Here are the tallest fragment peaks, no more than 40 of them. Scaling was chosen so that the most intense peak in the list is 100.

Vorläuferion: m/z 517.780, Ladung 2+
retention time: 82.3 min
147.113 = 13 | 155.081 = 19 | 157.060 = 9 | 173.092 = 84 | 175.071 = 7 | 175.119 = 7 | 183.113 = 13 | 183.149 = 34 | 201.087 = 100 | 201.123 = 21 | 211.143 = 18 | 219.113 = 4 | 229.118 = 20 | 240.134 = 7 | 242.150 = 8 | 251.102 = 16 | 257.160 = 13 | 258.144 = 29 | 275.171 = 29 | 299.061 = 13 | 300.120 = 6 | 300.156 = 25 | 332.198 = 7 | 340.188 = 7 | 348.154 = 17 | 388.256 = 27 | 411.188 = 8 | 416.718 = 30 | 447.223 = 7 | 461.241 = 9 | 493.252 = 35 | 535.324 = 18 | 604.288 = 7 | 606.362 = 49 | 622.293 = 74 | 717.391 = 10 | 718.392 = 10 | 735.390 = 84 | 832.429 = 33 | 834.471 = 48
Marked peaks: 147.11 = y1, 275.17 = y2, 388.26 = y3, 535.32 = y4, 606.36 = y5, 834.47 = y7, 201.09 = b2, 300.16 = b3, 257.16 = y2-H2O, 258.14 = y2-NH3, 717.39 = y6-H2O, 411.19 = b4-H2O, 173.09 = a2, 201.12 = internal-EV-CO, 219.11 = internal-AF, 229.12 = internal-EV, 242.15 = internal-LQ, 332.20 = internal-AFL, 348.15 = internal-EAF, 447.22 = internal-VEAF, 461.24 = internal-EAFL
Candidate: AEVEAFLQK
Estimated probability: 99%
Molecular formula: C47H75N11O15
Calculated mass: 1033.5444 Da
Explained intensity: 56%
Backbone bonds with an ion: 7 of 8
Taxon: Bdellovibrio bacteriovorus
Residues the ladder does not order: A1-E2
Further peaks fit a co-eluting peptide: SDPLEGFNR/2 at m/z 517.75, with 175.12 = y1, 300.12 = b3, 493.25 = y4, 622.29 = y5, 832.43 = y7

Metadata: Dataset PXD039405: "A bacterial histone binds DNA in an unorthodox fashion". Conditions of this sample: organism: Bdellovibrio bacteriovorus; material: cells; extract: whole cell extract; method: Q Exactive, HCD, 120 min gradient. Digestion enzyme: trypsin. Fragmentation method: HCD.